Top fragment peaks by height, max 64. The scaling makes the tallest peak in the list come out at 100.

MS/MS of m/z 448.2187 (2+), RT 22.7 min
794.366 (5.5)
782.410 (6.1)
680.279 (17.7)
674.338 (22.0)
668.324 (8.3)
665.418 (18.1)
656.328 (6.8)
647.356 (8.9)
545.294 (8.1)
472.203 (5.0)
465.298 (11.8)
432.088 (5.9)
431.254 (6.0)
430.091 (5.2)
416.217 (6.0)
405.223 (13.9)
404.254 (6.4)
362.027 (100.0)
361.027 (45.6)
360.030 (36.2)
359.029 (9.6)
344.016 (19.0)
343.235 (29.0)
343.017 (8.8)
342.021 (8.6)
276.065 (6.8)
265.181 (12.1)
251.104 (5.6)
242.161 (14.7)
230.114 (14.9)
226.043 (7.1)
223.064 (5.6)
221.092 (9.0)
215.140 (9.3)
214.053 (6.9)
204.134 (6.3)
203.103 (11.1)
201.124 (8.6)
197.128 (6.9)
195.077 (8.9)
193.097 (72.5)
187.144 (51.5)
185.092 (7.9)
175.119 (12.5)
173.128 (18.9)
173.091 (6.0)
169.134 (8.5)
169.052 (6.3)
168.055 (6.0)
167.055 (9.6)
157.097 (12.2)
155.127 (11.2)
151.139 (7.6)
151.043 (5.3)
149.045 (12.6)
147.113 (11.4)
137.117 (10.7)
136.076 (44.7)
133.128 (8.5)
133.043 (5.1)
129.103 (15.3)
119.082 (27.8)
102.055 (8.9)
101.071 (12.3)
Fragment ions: y1 at 155.127 | y2 at 242.161 | y3 at 405.223 | y5 at 647.356 | y1-H2O at 137.117 | b2-CH4SO at 185.092 | a2 at 221.092 | p-CH4SO²⁺ at 416.217 | imm E at 102.055 | imm Y at 136.076
Proposed sequence: TM[+15.9949]EIYSK[+8.0142], 0.40; alternatively GYESDPVK with an M+1 precursor, 0.20

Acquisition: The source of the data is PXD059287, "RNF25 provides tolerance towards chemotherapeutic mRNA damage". The origin of the sample is Homo sapiens. The study asks how cells tolerate RNA damage caused by the chemotherapeutic nucleoside analogue azacytidine, and identifies RNF25 as a resistance factor and GCN1/GCN2 as mediators of the integrated stress response. Triple-SILAC-labelled HAP1 cells of different genotypes (control AAVS, RNF25, GCN1 or GCN2 knockout) were treated with cytidine or azacytidine for 4 hours. Labels were pooled, and ubiquitylome (diGly) and phosphoproteome enrichments were analysed. Sample conditions: strain: HAP1; material: cells; dose: 5 µM; time: 4 hours; extract: diGly (ubiquitin remnant) peptide enrichment. Enzymatic digestion was performed using trypsin. These are HCD spectra acquired on Q Exactive Plus.